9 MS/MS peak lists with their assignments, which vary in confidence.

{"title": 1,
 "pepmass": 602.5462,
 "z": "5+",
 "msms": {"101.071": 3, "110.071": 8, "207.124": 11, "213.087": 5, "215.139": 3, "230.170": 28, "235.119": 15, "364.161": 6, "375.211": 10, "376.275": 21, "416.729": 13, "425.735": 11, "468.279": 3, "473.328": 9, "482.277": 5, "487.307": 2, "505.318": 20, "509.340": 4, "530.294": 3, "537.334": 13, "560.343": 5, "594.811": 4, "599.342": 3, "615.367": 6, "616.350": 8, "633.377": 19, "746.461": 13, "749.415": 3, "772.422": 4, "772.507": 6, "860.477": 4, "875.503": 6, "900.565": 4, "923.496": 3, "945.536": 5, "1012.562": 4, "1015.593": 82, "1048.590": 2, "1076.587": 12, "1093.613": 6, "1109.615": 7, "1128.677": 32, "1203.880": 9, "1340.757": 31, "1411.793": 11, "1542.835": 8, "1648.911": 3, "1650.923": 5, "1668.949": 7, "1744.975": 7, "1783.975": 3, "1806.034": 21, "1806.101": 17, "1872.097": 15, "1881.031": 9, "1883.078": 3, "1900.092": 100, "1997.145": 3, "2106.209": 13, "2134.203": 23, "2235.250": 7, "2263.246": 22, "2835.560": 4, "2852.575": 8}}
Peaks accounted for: 1900.09 (b11+), 1015.59 (b5+), 1128.68 (b6+), 1340.76 (b8+), 230.17 (cleaved tag), 2134.20 (b13+), 2263.25 (b14+), 376.28 (y1+), 505.32 (y2+), 633.38 (y3+), 1872.10 (a11+), 235.12 (PH internal), 746.46 (y4+), 2106.21 (a13+), 1411.79 (b9+), 207.12 (PH-CO internal), 1881.03 (y12+), 1542.84 (b10+), 616.35 (y3-NH3+), 110.07 (Imm-H), 2235.25 (a14+), 1668.95 (y10+), 1109.62 (y7+), 772.51 (b3+), 615.37 (y3-H2O+), 875.50 (y5+), 364.16 (PHE internal), 213.09 (PD internal), 560.34 (AMK(+229.16) internal), 900.57 (b4+), 1012.56 (y6+), 772.42 (PDAMK(+229.16) internal), 1997.15 (b12+), 101.07 (Imm-Q), 1883.08 (b11-NH3+), 1783.98 (y11+), 487.31 (y2-H2O+)
Best match: (+229.16)-ANK(+229.16)QDLPDAMK(+229.16)PHEIQEK(+229.16), probability 99%

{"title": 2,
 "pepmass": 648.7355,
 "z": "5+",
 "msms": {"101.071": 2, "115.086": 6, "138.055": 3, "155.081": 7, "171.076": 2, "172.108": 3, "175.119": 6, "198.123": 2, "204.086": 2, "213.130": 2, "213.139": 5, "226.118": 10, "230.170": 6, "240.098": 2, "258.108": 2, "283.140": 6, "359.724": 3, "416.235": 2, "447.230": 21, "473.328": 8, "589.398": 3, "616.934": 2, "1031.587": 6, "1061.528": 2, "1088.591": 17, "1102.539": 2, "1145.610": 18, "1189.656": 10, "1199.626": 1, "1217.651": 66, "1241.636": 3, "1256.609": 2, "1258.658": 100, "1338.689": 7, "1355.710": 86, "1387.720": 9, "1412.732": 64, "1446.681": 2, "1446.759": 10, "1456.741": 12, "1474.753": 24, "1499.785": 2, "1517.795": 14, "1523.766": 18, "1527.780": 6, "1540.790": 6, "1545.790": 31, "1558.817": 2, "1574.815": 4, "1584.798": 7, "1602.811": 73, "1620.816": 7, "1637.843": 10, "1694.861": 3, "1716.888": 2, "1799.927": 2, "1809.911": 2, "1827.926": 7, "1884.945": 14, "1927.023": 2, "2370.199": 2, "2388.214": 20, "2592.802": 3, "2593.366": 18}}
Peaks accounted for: 1258.66 (y10+), 1355.71 (y11+), 1602.81 (b13+), 1217.65 (b8+), 1412.73 (y12+), 1545.79 (b12+), 1474.75 (b11+), 1145.61 (y9+), 1523.77 (y13-NH3+), 1884.95 (b16+), 1517.80 (a12+), 1456.74 (b11-H2O+), 1446.76 (a11+), 1189.66 (a8+), 1637.84 (y14+), 226.12 (PQ internal), 1387.72 (b10+), 1584.80 (b13-H2O+), 1827.93 (b15+), 155.08 (GP internal), 1620.82 (y14-NH3+), 1338.69 (y11-NH3+), 1031.59 (b6+), 1540.79 (y13+), 175.12 (y1+), 230.17 (cleaved tag), 283.14 (GPQ internal), 1527.78 (b12-H2O+), 1574.82 (a13+), 589.40 (y3+), 1241.64 (y10-NH3+), 1694.86 (y15+), 359.72 (y4++), 171.08 (P(+15.99)G internal), 416.24 (b2+), 101.07 (Imm-Q), 240.10 (P(+15.99)GS-H2O internal), 1809.91 (b15-H2O+), 258.11 (P(+15.99)GS internal), 1799.93 (a15+), 198.12 (PQ-CO internal)
Best match: (+229.16)-GESGNK(+229.16)GEP(+15.99)GSAGPQGPP(+15.99)GPSGEEGK(+229.16)R, probability 75%

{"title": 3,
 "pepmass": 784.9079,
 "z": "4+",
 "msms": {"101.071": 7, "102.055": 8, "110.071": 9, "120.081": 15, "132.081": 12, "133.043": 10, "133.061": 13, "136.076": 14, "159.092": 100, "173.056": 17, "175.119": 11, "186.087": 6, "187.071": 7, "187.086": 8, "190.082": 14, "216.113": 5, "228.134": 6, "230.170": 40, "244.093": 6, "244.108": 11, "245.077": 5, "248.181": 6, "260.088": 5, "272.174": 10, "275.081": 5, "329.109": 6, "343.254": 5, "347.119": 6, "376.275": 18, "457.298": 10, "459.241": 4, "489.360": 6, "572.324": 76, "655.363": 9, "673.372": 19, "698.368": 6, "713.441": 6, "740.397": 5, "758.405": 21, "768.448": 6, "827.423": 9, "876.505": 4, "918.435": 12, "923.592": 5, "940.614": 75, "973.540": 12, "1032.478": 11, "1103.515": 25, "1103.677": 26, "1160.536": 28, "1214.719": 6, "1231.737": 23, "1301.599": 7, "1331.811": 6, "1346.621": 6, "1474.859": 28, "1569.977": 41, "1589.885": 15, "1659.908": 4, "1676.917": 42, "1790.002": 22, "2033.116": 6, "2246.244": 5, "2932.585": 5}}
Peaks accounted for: 159.09 (Imm-W), 572.32 (b4+), 940.61 (y6+), 1676.92 (y13+), 230.17 (cleaved tag), 1160.54 (b9+), 1474.86 (y11+), 1103.68 (y7+), 1103.52 (b8+), 1231.74 (y8+), 1790.00 (y14+), 758.41 (b5+), 173.06 (DG internal), 1589.89 (y12+), 136.08 (Imm-Y), 918.44 (b6+), 244.11 (GW internal), 1032.48 (b7+), 175.12 (y1+), 133.04 (Imm-C(cam)), 457.30 (b3+), 272.17 (y2+), 101.07 (Imm-Q), 1214.72 (y8-NH3+), 228.13 (VQ internal), 347.12 (WC(+57.02) internal), 2033.12 (y16+), 186.09 (NA internal), 1346.62 (b10+), 923.59 (y6-NH3+), 275.08 (C(+57.02)N internal), 260.09 (SDG internal), 740.40 (b5-H2O+), 216.11 (GW-CO internal)
Best match: (+229.16)-GGLDWC(+57.02)NAGWLSDGSVQYPITK(+229.16)PR picked at isotope +1, probability 99%

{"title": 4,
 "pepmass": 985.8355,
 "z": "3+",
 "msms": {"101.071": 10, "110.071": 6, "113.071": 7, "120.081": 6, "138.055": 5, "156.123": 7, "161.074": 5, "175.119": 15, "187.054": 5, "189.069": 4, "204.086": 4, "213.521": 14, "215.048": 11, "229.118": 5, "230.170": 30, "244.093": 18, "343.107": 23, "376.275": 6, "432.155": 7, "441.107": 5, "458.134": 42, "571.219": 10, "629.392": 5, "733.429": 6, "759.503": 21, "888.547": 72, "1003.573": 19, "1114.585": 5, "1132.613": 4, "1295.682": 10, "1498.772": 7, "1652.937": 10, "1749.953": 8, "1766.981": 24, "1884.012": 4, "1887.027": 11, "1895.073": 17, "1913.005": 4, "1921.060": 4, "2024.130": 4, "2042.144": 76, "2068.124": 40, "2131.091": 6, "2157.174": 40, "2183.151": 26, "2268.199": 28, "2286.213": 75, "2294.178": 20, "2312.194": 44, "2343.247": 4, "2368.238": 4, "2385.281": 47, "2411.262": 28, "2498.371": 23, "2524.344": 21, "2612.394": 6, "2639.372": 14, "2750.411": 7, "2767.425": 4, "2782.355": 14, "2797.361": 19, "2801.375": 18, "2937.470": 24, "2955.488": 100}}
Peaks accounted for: 230.17 (cleaved tag), 175.12 (y1+), 1498.77 (y12+), 110.07 (Imm-H)
Best match: (+229.16)-SDTPAM(+15.99)LNPANVPTHLMVLC(+57.02)C(+57.02)VLR picked at isotope +1, probability 30%; alternatively (+229.16)-SFHGSQRGAELQPSRPTSLSQDSPR picked at isotope +1, probability 20%; alternatively (+229.16)-SDTPAMLNP(+15.99)ANVPTHLMVLC(+57.02)C(+57.02)VLR picked at isotope +1, probability 5%; alternatively (+229.16)-SDTP(+15.99)AMLNPANVPTHLMVLC(+57.02)C(+57.02)VLR picked at isotope +1, probability 5%

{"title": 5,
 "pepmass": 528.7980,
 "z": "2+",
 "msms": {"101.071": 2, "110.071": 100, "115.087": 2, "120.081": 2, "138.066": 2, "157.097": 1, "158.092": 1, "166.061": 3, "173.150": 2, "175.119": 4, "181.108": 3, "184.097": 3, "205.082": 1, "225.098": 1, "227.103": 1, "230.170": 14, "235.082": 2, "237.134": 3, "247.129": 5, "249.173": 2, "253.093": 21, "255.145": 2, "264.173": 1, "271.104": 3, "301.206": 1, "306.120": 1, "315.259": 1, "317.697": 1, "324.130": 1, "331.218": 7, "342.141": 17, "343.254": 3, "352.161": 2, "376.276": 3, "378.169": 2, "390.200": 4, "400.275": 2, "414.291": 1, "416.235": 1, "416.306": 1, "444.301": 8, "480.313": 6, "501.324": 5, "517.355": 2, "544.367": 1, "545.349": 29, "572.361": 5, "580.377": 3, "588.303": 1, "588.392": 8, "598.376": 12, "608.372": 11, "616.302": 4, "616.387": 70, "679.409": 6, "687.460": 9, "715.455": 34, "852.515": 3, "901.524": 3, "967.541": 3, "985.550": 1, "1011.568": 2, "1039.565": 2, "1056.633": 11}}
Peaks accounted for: 110.07 (Imm-H), 616.39 (b4+), 715.46 (b5+), 545.35 (b3+), 253.09 (HD internal), 342.14 (y3+), 230.17 (cleaved tag), 598.38 (b4-H2O+), 687.46 (a5+), 444.30 (b2+), 588.39 (a4+), 331.22 (b1+), 967.54 (b7+), 237.13 (VH internal), 852.52 (b6+), 517.36 (a3+), 352.16 (VHD internal), 324.13 (y3-H2O+), 416.31 (a2+), 205.08 (y2+), 225.10 (HD-CO internal)
Best match: (+229.16)-TLTAVHDA, probability 99%

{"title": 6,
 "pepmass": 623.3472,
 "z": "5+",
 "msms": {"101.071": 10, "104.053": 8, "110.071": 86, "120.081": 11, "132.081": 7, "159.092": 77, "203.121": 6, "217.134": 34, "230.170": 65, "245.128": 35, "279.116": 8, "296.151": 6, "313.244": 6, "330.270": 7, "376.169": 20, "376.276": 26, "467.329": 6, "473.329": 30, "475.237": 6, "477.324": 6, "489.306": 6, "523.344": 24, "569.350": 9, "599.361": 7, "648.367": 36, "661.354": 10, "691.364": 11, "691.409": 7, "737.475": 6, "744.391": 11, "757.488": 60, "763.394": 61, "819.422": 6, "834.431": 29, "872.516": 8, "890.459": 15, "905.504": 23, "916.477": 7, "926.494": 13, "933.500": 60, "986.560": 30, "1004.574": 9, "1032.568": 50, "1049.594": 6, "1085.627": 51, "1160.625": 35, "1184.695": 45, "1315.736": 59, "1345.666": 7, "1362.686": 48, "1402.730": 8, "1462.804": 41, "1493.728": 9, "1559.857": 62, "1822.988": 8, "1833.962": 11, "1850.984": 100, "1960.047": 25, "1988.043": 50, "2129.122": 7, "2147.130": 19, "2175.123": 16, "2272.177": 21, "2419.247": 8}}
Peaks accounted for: 110.07 (Imm-H), 159.09 (Imm-W), 230.17 (cleaved tag), 376.28 (y1+), 101.07 (Imm-Q), 569.35 (b3+), 104.05 (Imm-M), 477.32 (y2+)
Best match: (+229.16)-EPLPPIQQHIWNMLNPPAEVTTK(+229.16) picked at isotope +1, probability 20%; alternatively (+229.16)-TEPGARM(+15.99)GPGSGPGALPK(+229.16)TGGTTSPK(+229.16), probability 10%
More than one sequence is compatible with the scan.

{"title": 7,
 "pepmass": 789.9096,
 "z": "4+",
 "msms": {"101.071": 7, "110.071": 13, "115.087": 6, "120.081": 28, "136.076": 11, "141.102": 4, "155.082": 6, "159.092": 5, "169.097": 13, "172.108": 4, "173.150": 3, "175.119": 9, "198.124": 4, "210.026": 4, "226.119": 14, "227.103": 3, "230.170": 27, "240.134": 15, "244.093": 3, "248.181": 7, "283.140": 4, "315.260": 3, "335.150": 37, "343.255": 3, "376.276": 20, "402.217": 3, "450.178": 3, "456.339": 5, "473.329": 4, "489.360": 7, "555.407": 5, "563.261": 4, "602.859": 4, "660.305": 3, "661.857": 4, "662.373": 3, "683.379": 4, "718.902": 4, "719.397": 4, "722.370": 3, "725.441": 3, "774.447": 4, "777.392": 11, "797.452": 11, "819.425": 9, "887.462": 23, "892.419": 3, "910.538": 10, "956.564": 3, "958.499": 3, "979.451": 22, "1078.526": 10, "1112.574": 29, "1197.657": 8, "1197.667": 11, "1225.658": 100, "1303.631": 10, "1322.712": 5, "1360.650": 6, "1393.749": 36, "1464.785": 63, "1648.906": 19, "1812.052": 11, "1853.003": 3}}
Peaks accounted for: 1225.66 (b10+), 1464.79 (b13+), 335.15 (y2+), 1393.75 (b12+), 1112.57 (b9+), 120.08 (Imm-F), 230.17 (cleaved tag), 887.46 (b6+), 979.45 (y8+), 1648.91 (b15+), 240.13 (PAA internal), 226.12 (PQ internal), 169.10 (AP internal), 777.39 (y6+), 1197.67 (a10+), 1303.63 (y11+), 1078.53 (y9+), 175.12 (y1+), 101.07 (Imm-Q), 1360.65 (y12+), 155.08 (PG internal), 1322.71 (b11+), 283.14 (GPQ internal), 141.10 (AP-CO internal), 661.86 (b11++), 198.12 (PQ-CO internal), 563.26 (y4+), 450.18 (y3+), 1853.00 (b17+), 892.42 (y7+), 958.50 (b7+)
Best match: (+229.16)-RMPGTDAPGIPAALAFGPQVSDTLLDC(+57.02)R picked at isotope +1, probability 99%

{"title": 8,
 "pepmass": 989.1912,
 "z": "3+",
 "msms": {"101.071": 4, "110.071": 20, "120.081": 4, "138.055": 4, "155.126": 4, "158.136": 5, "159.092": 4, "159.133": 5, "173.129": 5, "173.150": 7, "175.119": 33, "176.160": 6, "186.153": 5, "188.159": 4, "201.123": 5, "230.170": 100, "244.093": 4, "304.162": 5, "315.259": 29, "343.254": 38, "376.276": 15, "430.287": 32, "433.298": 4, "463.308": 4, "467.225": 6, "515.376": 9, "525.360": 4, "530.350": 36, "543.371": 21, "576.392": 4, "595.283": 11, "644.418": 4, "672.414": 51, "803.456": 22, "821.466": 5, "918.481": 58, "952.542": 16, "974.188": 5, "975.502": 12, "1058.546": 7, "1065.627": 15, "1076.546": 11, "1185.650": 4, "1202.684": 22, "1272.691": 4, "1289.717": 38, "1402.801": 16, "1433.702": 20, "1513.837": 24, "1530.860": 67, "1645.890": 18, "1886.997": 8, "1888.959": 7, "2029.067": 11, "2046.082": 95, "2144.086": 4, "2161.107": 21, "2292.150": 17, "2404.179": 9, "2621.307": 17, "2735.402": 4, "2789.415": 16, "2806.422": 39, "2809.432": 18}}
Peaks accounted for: 230.17 (cleaved tag), 2046.08 (y15+), 1530.86 (y10+), 918.48 (b6+), 672.41 (b4+), 1289.72 (y8+), 343.25 (b1+), 175.12 (y1+), 430.29 (b2+), 315.26 (a1+), 1513.84 (y10-NH3+), 803.46 (b5+), 1202.68 (y7+), 2161.11 (y16+), 543.37 (b3+), 1433.70 (b11+), 110.07 (Imm-H), 1645.89 (y11+), 2621.31 (y20+), 2292.15 (y17+), 952.54 (y5+), 1402.80 (y9+), 1065.63 (y6+), 975.50 (b7+), 595.28 (y4+), 1076.55 (b8+), 2029.07 (y15-NH3+), 515.38 (a3+), 2404.18 (y18-NH3+), 1058.55 (b8-H2O+), 467.23 (y3+), 304.16 (y2+), 173.13 (SI-CO internal), 201.12 (SI internal), 2144.09 (y16-NH3+), 1272.69 (y8-NH3+), 101.07 (Imm-Q), 644.42 (a4+), 525.36 (b3-H2O+), 1185.65 (y7-NH3+), 244.09 (DQ internal)
Best match: (+229.16)-ISIEMN(+0.98)GTLEDQLSHLK(+229.16)QYER picked at isotope +2, probability 90%

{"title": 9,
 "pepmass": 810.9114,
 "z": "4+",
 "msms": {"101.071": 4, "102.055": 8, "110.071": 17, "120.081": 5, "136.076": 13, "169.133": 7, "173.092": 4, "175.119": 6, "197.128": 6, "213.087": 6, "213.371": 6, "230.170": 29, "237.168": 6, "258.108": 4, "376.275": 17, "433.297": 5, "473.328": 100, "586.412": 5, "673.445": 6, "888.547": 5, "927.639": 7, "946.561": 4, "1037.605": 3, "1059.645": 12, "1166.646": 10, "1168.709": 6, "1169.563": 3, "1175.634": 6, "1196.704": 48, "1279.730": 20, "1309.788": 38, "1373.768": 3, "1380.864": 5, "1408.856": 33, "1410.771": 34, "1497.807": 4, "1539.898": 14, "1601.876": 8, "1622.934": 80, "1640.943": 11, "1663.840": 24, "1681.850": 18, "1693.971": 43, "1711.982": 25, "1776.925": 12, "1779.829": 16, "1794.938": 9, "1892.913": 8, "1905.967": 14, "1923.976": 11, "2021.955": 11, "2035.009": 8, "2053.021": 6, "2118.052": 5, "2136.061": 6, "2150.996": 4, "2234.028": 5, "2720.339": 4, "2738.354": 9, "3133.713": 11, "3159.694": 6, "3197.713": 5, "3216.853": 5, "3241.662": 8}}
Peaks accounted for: 473.33 (y2+), 1410.77 (b8+), 230.17 (cleaved tag), 1279.73 (b7+), 1681.85 (b11-H3PO4+), 376.28 (y1+), 1779.83 (b11+), 2021.96 (b13+), 1923.98 (b13-H3PO4+), 1166.65 (b6+), 1794.94 (b12-H3PO4+), 1892.91 (b12+), 102.06 (Imm-E), 673.45 (y4+), 2053.02 (b14-H3PO4+), 237.17 (y2++), 120.08 (Imm-F), 586.41 (y3+), 2234.03 (b15-H2O+), 2151.00 (b14+), 1497.81 (b9+), 1037.61 (b5+)
Best match: (+229.16)-SFSK(+229.16)EELMSS(+79.97)DLEETAGSTSIPK(+229.16), probability 80%; alternatively (+229.16)-SFSK(+229.16)EELMS(+79.97)SDLEETAGSTSIPK(+229.16), probability 15%
Too few site-determining ions to place the modification firmly.

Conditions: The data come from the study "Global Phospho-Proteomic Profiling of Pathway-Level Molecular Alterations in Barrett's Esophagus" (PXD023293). The origin of the sample is Homo sapiens. The sample was digested using trypsin. MS used: Q Exactive HF-X. These are deconvoluted peaks, so an ion of higher charge, the precursor included, can appear at its 1+ m/z.